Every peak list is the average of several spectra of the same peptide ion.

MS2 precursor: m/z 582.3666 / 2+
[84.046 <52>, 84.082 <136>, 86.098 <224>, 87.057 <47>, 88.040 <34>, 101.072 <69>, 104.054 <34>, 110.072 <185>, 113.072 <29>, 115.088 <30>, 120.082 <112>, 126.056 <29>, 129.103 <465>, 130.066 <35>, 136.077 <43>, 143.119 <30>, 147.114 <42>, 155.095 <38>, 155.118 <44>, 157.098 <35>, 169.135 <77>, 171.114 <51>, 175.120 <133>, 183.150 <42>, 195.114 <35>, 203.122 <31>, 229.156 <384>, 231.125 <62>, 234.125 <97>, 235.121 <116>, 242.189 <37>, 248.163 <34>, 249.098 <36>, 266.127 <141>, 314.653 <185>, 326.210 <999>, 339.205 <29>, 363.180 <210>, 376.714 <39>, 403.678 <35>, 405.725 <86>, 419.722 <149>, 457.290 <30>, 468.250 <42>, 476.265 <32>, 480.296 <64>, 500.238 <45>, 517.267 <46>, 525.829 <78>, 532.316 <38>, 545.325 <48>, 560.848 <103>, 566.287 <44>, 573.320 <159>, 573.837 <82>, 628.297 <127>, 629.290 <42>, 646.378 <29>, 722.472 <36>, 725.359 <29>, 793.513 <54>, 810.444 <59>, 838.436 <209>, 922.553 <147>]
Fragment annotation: 175.120 (y(1)+) | 722.472 (y(6)+) | 793.513 (y(7)+) | 922.553 (y(8)+) | 525.829 (y(9)++) | 242.189 (b(2)+) | 84.046 (imm. E-H2O) | 84.082 (imm. K-NH3) | 86.098 (imm. L/I) | 110.072 (imm. H)
Candidate sequences:
1. IKEAALLHIR - 0.99
PTMs: none
Chemical formula: C53H94N16O13
Bond coverage: 5 of 9

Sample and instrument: The sample was prepared from Escherichia coli. The data were collected using HCD fragmentation.